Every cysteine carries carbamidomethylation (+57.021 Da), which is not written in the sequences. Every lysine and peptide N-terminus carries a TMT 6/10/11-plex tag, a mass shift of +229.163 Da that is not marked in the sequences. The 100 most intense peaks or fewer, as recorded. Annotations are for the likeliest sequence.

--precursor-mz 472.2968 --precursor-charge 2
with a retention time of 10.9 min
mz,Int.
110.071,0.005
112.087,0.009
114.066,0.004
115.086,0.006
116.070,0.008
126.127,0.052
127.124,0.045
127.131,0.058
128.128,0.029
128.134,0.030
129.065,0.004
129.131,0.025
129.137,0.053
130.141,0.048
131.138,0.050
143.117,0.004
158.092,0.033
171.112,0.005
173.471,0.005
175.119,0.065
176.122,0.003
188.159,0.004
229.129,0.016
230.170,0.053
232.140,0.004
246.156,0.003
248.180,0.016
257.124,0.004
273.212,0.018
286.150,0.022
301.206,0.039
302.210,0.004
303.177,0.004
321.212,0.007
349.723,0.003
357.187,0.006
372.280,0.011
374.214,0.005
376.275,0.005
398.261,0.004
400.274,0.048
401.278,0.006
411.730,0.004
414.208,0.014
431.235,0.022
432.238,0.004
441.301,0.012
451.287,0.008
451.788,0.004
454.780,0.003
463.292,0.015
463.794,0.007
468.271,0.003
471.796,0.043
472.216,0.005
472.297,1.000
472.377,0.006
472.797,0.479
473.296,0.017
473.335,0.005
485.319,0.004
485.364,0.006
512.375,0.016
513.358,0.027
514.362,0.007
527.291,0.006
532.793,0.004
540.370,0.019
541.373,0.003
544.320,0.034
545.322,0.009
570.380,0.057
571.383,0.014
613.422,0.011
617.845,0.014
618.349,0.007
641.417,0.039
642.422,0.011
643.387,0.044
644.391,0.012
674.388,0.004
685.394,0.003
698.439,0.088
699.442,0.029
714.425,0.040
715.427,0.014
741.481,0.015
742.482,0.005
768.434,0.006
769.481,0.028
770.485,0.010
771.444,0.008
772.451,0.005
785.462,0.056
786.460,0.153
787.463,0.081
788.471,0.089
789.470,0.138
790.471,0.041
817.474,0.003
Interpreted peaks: 175.119 [y1] | 246.156 [y2] | 303.177 [y3] | 374.214 [y4] | 431.235 [y5] | 544.320 [y6] | 643.387 [y7] | 301.206 [b1] | 400.274 [b2] | 513.358 [b3] | 570.380 [b4] | 641.417 [b5] | 698.439 [b6] | 769.481 [b7] | 158.092 [y1-NH3] | 229.129 [y2-NH3] | 286.150 [y3-NH3] | 357.187 [y4-NH3] | 414.208 [y5-NH3] | 527.291 [y6-NH3] | 273.212 [a1] | 372.280 [a2] | 485.364 [a3] | 613.422 [a5] | 741.481 [a7] | 463.292 [parent-H2O++] | 472.297 [parent++] | 129.065 [GA internal] | 143.117 [IG-CO internal] | 171.112 [IG internal] | 257.124 [GAGA internal] | 112.087 [imm R-NH3] | 230.170 [intact tag] | 126.127 [reporter] | 127.124 [reporter] | 127.131 [reporter] | 128.128 [reporter] | 128.134 [reporter] | 129.131 [reporter] | 129.137 [reporter] | 130.141 [reporter] | 131.138 [reporter] | 176.122 [y1 isotope] | 302.210 [b1 isotope] | 401.278 [b2 isotope] | 432.238 [y5 isotope] | 463.794 [parent-H2O++ isotope] | 472.797 [parent++ isotope] | 473.296 [parent++ 2nd isotope] | 514.362 [b3 isotope] | 545.322 [y6 isotope] | 571.383 [b4 isotope] | 642.422 [b5 isotope] | 644.391 [y7 isotope] | 699.442 [b6 isotope] | 742.482 [a7 isotope] | 770.485 [b7 isotope]
Top candidate: AVIGAGAR
Posterior probability: 0.99
Could also be: -
Modified residues: only the fixed ones
Monoisotopic mass: 942.5814 Da
Error: -2.4 ppm
Bond coverage: 7 of 7
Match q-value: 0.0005
Protein: Mannose-1-phosphate guanyltransferase (CTHT_0063970, G0SEJ5)
Protein positions: 339-346
Organism: Chaetomium thermophilum
Observed mass: 942.579 Da
Stretches of unproven order: none

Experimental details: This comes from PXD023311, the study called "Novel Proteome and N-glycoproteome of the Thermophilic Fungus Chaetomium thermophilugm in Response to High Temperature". This one is from Thermochaetoides thermophila. Sample conditions: strain: CGMCC 3.17990; material: mycelium; medium: CCM medium; time: 3 days growth; temperature: 30, 50 and 55 °C mixed in one TMT set; fraction: 5. The enzyme used for digestion was trypsin. Measured on Q Exactive Plus (HCD).